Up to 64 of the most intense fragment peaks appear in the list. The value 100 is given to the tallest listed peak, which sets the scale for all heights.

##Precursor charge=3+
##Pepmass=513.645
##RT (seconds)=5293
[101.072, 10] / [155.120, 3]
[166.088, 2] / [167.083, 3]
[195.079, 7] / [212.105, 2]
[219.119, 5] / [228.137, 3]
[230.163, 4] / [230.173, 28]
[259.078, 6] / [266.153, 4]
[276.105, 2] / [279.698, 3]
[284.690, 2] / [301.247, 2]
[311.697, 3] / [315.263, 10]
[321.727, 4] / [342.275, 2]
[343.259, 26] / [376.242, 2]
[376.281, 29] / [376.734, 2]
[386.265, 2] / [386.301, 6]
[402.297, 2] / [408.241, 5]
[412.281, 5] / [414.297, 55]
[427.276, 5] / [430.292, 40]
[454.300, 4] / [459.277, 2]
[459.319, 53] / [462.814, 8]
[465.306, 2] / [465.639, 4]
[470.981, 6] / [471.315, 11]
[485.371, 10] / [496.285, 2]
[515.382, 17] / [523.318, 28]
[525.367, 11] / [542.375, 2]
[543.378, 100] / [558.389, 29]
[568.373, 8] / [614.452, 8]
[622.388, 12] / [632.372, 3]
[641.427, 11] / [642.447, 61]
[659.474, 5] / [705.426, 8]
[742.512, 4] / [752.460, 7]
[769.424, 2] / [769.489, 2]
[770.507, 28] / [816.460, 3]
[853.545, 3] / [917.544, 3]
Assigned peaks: [(376.28, "y1+ +K[+229.1629]"), (523.32, "y2+ +M[+15.9949]"), (622.39, "y3+ +V"), (311.70, "y3++"), (769.42, "y4+ +M[+15.9949]"), (343.26, "b1+ +[+229.1629]-I"), (430.29, "b2+ +S"), (543.38, "b3+ +L"), (642.45, "b4+ +V"), (770.51, "b5+ +Q"), (917.54, "b6+ +M[+15.9949]"), (459.32, "y2-CH4SO+"), (558.39, "y3-CH4SO+"), (279.70, "y3-CH4SO++"), (705.43, "y4-CH4SO+"), (412.28, "b2-H2O+"), (525.37, "b3-H2O+"), (853.55, "b6-CH4SO+"), (315.26, "a1+"), (402.30, "a2+"), (515.38, "a3+"), (614.45, "a4+"), (742.51, "a5+"), (228.14, "int. VQ"), (276.11, "int. QM[+15.9949]"), (101.07, "Q immonium"), (230.17, "intact tag")]
Best hit: [+229.1629]-ISLVQM[+15.9949]VM[+15.9949]K[+229.1629] [99%]
Modifications: a TMT 6/10/11-plex tag on the N-terminus, oxidation on M6, oxidation on M8 and a TMT 6/10/11-plex tag on K9; Formula: C62[13C]8H125N13[15N]2O18S2; Calculated monoisotopic mass: 1537.8978 Da; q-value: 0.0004; Protein: Glycolate oxidase iron-sulfur subunit (Dhaf_4517, B8FWM0); Protein positions: 44-52; Observed mass: 1537.913 Da; Residues the ladder does not order: none

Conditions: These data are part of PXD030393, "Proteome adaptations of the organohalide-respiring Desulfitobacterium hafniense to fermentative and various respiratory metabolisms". Derived from Desulfitobacterium hafniense DCB-2. Sample details: strain: DCB-2; material: cells; extract: OFF-Gel peptide fraction; fraction: 12. Cleaved with trypsin. Fragmentation: HCD; instrument: Orbitrap Fusion Lumos.